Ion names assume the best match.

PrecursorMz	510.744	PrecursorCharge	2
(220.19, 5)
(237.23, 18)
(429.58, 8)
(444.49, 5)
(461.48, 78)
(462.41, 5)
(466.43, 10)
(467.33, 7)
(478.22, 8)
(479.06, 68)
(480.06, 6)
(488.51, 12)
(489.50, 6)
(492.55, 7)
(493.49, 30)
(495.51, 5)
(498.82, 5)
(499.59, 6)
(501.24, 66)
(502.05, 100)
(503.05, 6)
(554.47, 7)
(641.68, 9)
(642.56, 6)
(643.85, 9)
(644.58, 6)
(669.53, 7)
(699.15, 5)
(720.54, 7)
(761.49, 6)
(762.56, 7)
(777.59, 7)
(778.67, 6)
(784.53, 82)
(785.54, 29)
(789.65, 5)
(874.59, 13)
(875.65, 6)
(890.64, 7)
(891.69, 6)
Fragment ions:
y4 554.47
y5 +D 669.53
y6 +D 784.53
y7(2+) +H 461.48
b2 +VH 237.23
b4 +DD 467.33
b6 +M(+15.99)F 761.49
b7 +L 874.59
p-18(2+) 502.05
y6 isotope 785.54
b7 isotope 875.65
Leading candidate: VHDDM(+15.99)FLK
Conf.: very high, 99%
Mods: oxidation on M5
Theoretical neutral mass: 1019.4746 Da
Intensity explained: 51%
Bonds covered: 6 of 7
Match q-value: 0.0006
Neutral mass: 1019.473 Da

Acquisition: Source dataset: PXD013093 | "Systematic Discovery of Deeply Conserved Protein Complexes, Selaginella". Source organism: Selaginella moellendorffii. Protein digestion was performed with trypsin. The peptides were measured on Orbitrap Fusion Lumos. The fragment scans are low resolution (about ±0.5 m/z).